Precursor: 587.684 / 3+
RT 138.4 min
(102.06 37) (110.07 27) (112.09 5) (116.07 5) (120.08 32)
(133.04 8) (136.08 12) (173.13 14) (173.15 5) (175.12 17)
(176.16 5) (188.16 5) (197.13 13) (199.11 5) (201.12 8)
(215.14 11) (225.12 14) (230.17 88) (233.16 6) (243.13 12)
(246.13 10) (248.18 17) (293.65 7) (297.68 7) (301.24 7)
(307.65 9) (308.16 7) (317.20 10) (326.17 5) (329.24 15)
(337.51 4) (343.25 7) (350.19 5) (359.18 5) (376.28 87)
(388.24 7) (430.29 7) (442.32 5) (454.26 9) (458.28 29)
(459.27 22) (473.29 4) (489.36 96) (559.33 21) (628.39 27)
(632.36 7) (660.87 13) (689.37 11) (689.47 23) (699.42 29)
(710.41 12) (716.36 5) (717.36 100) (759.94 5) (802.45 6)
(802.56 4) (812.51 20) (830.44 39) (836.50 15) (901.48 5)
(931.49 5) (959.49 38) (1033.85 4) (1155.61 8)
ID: [TMT6plex]-SAAEELELTVLK[TMT6plex]
Probability correct: 0.99
Alternatives: none in contention
Modifications: a TMT 6/10/11-plex tag on the N-terminus and a TMT 6/10/11-plex tag on K12; Chemical formula: C73[13C]8H139N15[15N]2O25; Calculated monoisotopic mass: 1760.0337 Da; Explained intensity: 52%; Bonds covered: 9 of 11; Organism: Mus musculus; Observed mass: 1760.030 Da
Fragment annotation:
immonium E: 102.06
intact tag: 230.17
b1: 317.20
y1: 376.28
b2: 388.24
b3: 459.27
y2: 489.36
a5: 689.37
y4: 689.47
b5: 717.36
a6: 802.45
y5: 802.56
b6: 830.44
a7: 931.49
b7: 959.49
b9-H2O: 1155.61

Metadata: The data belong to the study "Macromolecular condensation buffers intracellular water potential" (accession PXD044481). Origin (species): Mus musculus. Sample conditions: material: primary lung fibroblasts; tmt channels: control, hypoosmotic, hyperosmotic, low temperature, high temperature (duplicates) mixed in one run. For digestion, trypsin was used. The instrument in this experiment was Q Exactive; ions were fragmented by HCD.